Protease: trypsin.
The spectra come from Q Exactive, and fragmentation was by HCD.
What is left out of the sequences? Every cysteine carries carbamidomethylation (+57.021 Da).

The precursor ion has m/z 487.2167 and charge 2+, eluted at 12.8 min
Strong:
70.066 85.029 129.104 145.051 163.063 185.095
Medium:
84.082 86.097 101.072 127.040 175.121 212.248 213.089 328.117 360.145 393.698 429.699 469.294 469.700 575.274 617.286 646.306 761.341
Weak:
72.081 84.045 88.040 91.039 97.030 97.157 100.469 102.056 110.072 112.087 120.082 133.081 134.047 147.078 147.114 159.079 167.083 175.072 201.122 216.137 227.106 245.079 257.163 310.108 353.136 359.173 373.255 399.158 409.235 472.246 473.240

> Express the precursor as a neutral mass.
Computed: 972.419 Da. Method: (m/z − 1.00728) × 2.

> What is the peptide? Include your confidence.
- DPDASKPED [very high, 99%]

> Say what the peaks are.
134.047 → y1+
360.145 → y3+
575.274 → y5+
646.306 → y6+
761.341 → y7+
429.699 → y8++
213.089 → b2+
328.117 → b3+
399.158 → b4+
245.079 → y2-H2O+
310.108 → b3-H2O+
88.040 → a1+
185.095 → a2+
70.066 → Imm-P
84.045 → Imm-E-H2O
84.082 → Imm-K-NH3
102.056 → Imm-E

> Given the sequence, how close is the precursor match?
Error in ppm: +15.6 (calculated m/z 487.2091).